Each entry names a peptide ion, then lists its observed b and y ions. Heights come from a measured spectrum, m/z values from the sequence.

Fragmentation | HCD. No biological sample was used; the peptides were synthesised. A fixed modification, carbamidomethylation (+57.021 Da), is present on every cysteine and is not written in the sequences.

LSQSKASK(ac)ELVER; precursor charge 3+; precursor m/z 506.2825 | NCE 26
175.119 (3) "y1" / 201.123 (12) "b2" / 304.162 (4) "y2" / 403.230 (9) "y3"
451.751 (1) "y7^2" / 487.269 (2) "y8^2" / 501.267 (3) "b9^2" / 516.314 (10) "y4"
551.317 (6) "y9^2" / 594.833 (31) "y10^2" / 645.357 (10) "y5" / 658.862 (42) "y11^2"
702.378 (100) "b7" / 815.462 (2) "y6" / 902.494 (5) "y7" / 973.531 (7) "y8"
1001.526 (2) "b9" / 1188.658 (1) "y10"

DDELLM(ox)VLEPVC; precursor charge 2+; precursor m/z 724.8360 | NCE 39
179.048 (100) "y1" / 231.061 (16) "b2" / 278.117 (17) "y2" / 360.104 (32) "b3"
375.170 (34) "y3" / 473.188 (18) "b4" / 504.212 (2) "y4" / 586.272 (9) "b5"
733.307 (7) "b6" / 832.376 (3) "b7"

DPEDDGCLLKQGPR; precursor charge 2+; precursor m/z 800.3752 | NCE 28
213.087 (2) "b2" / 272.172 (1) "y2" / 329.193 (6) "y3" / 342.130 (3) "b3"
457.157 (5) "b4" / 457.252 (6) "y4" / 514.787 (6) "y9^2" / 572.183 (5) "b5"
572.301 (7) "y10^2" / 585.347 (6) "y5" / 629.814 (7) "y11^2" / 694.335 (5) "y12^2"
698.431 (5) "y6" / 742.862 (100) "y13^2" / 789.236 (2) "b7" / 811.515 (4) "y7"
902.320 (2) "b8" / 971.545 (1) "y8" / 1015.404 (2) "b9" / 1028.567 (7) "y9"
1143.594 (3) "y10" / 1258.621 (4) "y11" / 1387.663 (1) "y12"

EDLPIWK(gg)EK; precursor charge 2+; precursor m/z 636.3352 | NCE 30
147.113 (4) "y1" / 245.077 (58) "b2" / 276.155 (4) "y2" / 358.161 (8) "b3"
455.214 (3) "b4" / 457.758 (79) "y6^2" / 514.300 (14) "y7^2" / 518.293 (21) "y3"
568.298 (2) "b5" / 704.373 (55) "y4" / 817.457 (19) "y5" / 914.509 (100) "y6"
1027.594 (4) "y7" / 1142.620 (1) "y8"

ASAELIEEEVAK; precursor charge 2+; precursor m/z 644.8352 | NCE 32
147.113 (11) "y1" / 159.076 (34) "b2" / 218.150 (22) "y2" / 230.114 (15) "b3"
317.218 (20) "y3" / 359.156 (38) "b4" / 409.219 (4) "y7^2" / 446.261 (19) "y4"
465.761 (2) "y8^2" / 472.240 (19) "b5" / 575.304 (29) "y5" / 585.324 (3) "b6"
704.346 (88) "y6" / 714.367 (2) "b7" / 817.430 (100) "y7" / 930.514 (59) "y8"
1059.557 (23) "y9" / 1130.594 (15) "y10" / 1217.626 (2) "y11"

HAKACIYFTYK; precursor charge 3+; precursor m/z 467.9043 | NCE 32
147.113 (100) "y1" / 204.621 (5) "b4^2" / 209.103 (44) "b2" / 279.650 (1) "y4^2"
284.637 (27) "b5^2" / 310.176 (90) "y2" / 337.198 (12) "b3" / 341.179 (20) "b6^2"
361.181 (5) "y5^2" / 408.235 (14) "b4" / 411.224 (69) "y3" / 422.710 (26) "b7^2"
496.245 (14) "b8^2" / 546.768 (6) "b9^2" / 558.292 (73) "y4" / 568.266 (30) "b5"
597.305 (6) "y9^2" / 628.300 (2) "b10^2" / 632.823 (10) "y10^2" / 681.350 (19) "b6"
721.356 (76) "y5" / 834.440 (14) "y6" / 844.413 (13) "b7" / 991.482 (3) "b8"
994.470 (3) "y7" / 1065.507 (10) "y8" / 1092.530 (3) "b9"

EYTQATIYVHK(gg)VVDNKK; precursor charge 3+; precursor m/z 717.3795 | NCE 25
147.113 (13) "y1" / 293.113 (13) "b2" / 389.251 (9) "y3" / 394.161 (6) "b3"
504.278 (13) "y4" / 541.309 (14) "y8^2" / 590.844 (5) "y9^2" / 672.375 (21) "y10^2"
728.917 (27) "y11^2" / 779.441 (83) "y12^2" / 814.960 (100) "y13^2" / 878.989 (52) "y14^2"
929.513 (76) "y15^2"

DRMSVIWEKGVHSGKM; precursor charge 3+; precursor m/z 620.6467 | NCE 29
150.058 (100) "y1" / 278.153 (22) "y2" / 335.175 (11) "y3" / 422.229 (28) "y8^2"
486.750 (17) "y9^2" / 490.208 (11) "b4" / 559.266 (22) "y5" / 579.790 (17) "y10^2"
589.276 (39) "b5" / 601.803 (11) "b10^2" / 651.337 (11) "b11^2" / 702.360 (67) "b6"
715.356 (44) "y7" / 719.867 (44) "b12^2" / 763.383 (22) "b13^2" / 791.893 (22) "b14^2"
843.451 (22) "y8" / 855.941 (50) "b15^2" / 888.440 (28) "b7" / 972.493 (11) "y9"
1017.482 (28) "b8"

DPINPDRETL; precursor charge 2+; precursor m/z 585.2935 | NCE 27
132.102 (4) "y1" / 213.087 (22) "b2" / 233.150 (3) "y2" / 326.171 (26) "b3"
365.690 (4) "y6^2" / 422.712 (3) "y7^2" / 440.214 (29) "b4" / 469.222 (2) "b8^2"
479.254 (3) "y8^2" / 518.293 (4) "y4" / 519.746 (9) "b9^2" / 527.780 (13) "y9^2"
633.320 (3) "y5" / 730.373 (100) "y6" / 844.416 (79) "y7" / 937.437 (3) "b8"
957.500 (14) "y8" / 1038.485 (3) "b9"

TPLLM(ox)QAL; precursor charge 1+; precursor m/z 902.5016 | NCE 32
132.102 (7) "y1" / 199.108 (25) "b2" / 312.192 (100) "b3" / 331.198 (24) "y3"
425.276 (74) "b4" / 478.233 (42) "y4" / 572.311 (30) "b5" / 700.370 (47) "b6"
771.407 (32) "b7" / 801.454 (17) "y7"

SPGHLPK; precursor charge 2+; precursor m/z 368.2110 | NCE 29
147.113 (17) "y1" / 185.092 (11) "b2" / 242.114 (2) "b3" / 244.166 (49) "y2"
247.658 (7) "y4^2" / 276.169 (6) "y5^2" / 324.695 (100) "y6^2" / 357.250 (15) "y3"
379.172 (10) "b4" / 492.257 (14) "b5" / 494.309 (6) "y4" / 551.330 (36) "y5"
589.309 (2) "b6" / 648.383 (10) "y6"